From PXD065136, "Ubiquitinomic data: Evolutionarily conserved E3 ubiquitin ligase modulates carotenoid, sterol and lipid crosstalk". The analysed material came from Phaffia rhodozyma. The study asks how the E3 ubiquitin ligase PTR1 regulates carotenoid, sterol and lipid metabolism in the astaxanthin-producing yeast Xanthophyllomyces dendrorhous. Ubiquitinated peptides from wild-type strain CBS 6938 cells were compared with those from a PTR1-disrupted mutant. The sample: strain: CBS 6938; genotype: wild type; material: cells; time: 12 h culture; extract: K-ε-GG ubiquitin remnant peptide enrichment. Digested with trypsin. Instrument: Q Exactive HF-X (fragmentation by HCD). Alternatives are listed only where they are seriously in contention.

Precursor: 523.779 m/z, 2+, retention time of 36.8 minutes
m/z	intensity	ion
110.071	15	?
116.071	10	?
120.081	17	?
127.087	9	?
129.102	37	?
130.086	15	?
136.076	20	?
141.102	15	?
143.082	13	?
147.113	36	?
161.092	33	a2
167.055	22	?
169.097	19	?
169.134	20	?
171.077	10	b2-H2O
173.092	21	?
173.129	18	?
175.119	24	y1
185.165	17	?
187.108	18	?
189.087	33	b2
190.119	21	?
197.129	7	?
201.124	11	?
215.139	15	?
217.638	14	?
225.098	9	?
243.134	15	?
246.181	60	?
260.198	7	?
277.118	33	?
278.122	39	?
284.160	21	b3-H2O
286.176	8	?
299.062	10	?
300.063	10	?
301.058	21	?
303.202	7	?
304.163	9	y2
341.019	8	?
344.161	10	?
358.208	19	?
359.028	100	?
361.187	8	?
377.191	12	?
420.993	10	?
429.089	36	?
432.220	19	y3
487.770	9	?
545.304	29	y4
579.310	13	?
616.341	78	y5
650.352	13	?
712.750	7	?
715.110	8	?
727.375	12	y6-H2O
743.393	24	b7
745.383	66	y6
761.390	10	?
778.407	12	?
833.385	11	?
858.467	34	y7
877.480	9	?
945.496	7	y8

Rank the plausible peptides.
TSLEAIQER - almost certain

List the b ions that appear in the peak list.
b2 and b7.

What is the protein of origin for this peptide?
Actinin-like protein (A0A0F7SPI5), residues 6 to 14.